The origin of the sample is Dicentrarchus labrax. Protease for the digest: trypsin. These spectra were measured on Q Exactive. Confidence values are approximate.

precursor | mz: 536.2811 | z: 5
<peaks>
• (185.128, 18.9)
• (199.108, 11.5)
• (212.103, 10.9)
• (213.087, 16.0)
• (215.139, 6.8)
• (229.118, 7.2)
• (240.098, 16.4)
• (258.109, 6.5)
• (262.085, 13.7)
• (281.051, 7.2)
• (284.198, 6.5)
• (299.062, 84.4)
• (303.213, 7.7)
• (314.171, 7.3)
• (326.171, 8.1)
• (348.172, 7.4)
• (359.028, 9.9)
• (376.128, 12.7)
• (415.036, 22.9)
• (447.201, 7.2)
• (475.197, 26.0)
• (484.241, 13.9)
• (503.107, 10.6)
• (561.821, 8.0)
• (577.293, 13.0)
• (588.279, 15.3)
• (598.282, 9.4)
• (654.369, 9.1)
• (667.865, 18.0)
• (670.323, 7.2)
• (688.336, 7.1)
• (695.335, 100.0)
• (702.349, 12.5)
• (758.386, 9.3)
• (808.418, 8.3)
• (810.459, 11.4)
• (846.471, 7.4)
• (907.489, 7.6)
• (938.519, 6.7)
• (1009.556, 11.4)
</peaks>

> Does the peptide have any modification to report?
Yes, this peptide carries carbamidomethylation on C2.

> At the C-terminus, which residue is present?
K = lysine.

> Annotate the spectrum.
303.213 [y2 +RK] | 654.369 [y5 +HVD] | 810.459 [y7 +GV] | 938.519 [y8 +Q] | 1009.556 [y9 +A] | 561.821 [y10(2+) +I] | 667.865 [y12(2+) +PD] | 262.085 [b2 +TC(+57.02)] | 376.128 [b3 +N] | 475.197 [b4 +V] | 588.279 [b5 +L] | 758.386 [b7 +VA] | 670.323 [b6-NH3] | 447.201 [a4] | 284.198 [int. LVA] | 314.171 [int. ALE] | 326.171 [int. PDI]

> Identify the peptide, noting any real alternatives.
TC(+57.02)NVLVALEQQSPDIAQGVHVDRK
Estimated probability: 0.99
Other candidates: none close

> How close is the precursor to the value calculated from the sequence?
Calc. m/z 536.2803, error +1.4 ppm.

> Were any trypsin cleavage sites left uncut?
1, after R23.